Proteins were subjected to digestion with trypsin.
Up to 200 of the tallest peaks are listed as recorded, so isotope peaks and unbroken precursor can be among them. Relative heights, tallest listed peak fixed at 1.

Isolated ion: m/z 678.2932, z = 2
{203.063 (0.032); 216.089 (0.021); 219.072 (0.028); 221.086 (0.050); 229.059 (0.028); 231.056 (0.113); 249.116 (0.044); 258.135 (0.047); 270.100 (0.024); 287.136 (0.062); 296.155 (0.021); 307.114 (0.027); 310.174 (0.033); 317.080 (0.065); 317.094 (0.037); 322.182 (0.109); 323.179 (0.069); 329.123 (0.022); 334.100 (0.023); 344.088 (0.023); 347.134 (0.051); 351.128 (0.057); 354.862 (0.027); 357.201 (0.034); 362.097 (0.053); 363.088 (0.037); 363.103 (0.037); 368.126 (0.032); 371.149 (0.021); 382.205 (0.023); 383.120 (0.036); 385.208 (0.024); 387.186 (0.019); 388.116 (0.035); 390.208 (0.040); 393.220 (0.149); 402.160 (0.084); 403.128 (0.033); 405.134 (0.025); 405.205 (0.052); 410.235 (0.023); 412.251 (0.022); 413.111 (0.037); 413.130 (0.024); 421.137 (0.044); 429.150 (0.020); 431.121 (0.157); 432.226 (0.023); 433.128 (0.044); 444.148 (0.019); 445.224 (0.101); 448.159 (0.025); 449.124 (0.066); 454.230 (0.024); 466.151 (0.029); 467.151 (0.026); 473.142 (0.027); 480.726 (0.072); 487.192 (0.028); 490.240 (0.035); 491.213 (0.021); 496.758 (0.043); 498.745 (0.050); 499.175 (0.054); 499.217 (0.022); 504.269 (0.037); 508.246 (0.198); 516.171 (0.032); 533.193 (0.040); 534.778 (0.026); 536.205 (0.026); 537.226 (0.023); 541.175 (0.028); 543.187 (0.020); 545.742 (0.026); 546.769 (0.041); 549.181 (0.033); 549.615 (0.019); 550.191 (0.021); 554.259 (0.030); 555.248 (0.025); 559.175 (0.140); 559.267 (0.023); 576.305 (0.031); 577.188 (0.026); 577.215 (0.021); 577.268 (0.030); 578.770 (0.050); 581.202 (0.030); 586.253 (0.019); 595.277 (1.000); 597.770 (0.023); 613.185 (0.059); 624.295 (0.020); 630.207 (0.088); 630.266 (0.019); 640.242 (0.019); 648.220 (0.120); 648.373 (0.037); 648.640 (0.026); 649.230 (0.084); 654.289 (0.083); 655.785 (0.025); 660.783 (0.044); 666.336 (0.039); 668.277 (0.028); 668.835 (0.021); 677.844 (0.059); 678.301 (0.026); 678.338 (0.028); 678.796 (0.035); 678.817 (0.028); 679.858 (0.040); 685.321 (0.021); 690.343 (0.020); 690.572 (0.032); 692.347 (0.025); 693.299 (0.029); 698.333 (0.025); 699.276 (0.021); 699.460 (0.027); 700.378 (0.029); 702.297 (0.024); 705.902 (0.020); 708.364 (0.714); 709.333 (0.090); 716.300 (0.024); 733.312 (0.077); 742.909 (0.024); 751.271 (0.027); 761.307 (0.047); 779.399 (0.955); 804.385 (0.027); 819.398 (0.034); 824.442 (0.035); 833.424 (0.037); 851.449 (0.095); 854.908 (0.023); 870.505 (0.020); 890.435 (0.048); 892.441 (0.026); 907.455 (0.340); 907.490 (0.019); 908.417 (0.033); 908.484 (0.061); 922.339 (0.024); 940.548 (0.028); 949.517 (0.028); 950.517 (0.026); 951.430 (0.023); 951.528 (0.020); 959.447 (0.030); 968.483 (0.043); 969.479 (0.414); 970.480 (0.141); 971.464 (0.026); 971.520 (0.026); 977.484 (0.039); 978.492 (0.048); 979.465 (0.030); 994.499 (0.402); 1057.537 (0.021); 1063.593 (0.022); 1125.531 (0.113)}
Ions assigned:
mz,ion
322.182,y2 +FR
393.220,y3 +A
508.246,y4 +D
595.277,y5 +S
708.364,y6 +L
779.399,y7 +A
390.208,y7++
907.455,y8 +Q
454.230,y8++
994.499,y9 +S
1125.531,y10 +M
231.056,b2 +DD
362.097,b3 +M
449.124,b4 +S
577.188,b5 +Q
648.220,b6 +A
761.307,b7 +L
490.240,y4-H2O
491.213,y4-NH3
577.268,y5-H2O
690.343,y6-H2O
890.435,y8-NH3
445.224,y8-H2O++
554.259,y10-H2O++
344.088,b3-H2O
431.121,b4-H2O
559.175,b5-H2O
630.207,b6-H2O
203.063,a2
334.100,a3
421.137,a4
733.312,a7
329.123,internal MSQ-H2O
347.134,internal MSQ
387.186,internal ALSD
Top candidate: DDMSQALSDAFR
How sure: medium
Also possible: DDMSQAISDAFR (very low)